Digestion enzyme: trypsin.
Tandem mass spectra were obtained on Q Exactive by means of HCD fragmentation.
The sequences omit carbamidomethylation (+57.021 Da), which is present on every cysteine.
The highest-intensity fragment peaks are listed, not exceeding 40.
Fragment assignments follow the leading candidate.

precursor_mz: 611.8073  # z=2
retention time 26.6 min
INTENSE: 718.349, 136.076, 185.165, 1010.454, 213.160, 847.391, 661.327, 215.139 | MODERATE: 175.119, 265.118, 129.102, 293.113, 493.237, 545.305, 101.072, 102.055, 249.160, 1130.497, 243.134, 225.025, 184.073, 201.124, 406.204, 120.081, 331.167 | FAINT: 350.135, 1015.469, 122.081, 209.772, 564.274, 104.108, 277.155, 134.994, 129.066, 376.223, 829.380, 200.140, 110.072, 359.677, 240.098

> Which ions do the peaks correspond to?
102.06 -> imm(E), 136.08 -> imm(Y), 175.12 -> y1, 185.17 -> a2, 213.16 -> b2, 249.16 -> internal LY-CO, 265.12 -> internal YE-CO, 277.16 -> internal LY, 293.11 -> internal YE, 331.17 -> y7^2, 350.14 -> internal YEG, 359.68 -> y8^2, 376.22 -> b3, 406.20 -> y4, 493.24 -> y5, 564.27 -> y6, 661.33 -> y7, 718.35 -> y8, 829.38 -> y9-H2O, 847.39 -> y9, 1010.45 -> y10

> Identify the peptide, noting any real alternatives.
VLYEGPASSSGR
ID confidence: 0.99

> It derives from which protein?
AMOP domain-containing protein (BOX15_Mlig017972g2, A0A267DMC0), residues 409 to 420; the same sequence is also encoded elsewhere (other genes: 3).

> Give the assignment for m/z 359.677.
The ion y8^2 gives the peak at m/z 359.677; it corresponds to the last 8 residues (GPASSSGR), charge 2+.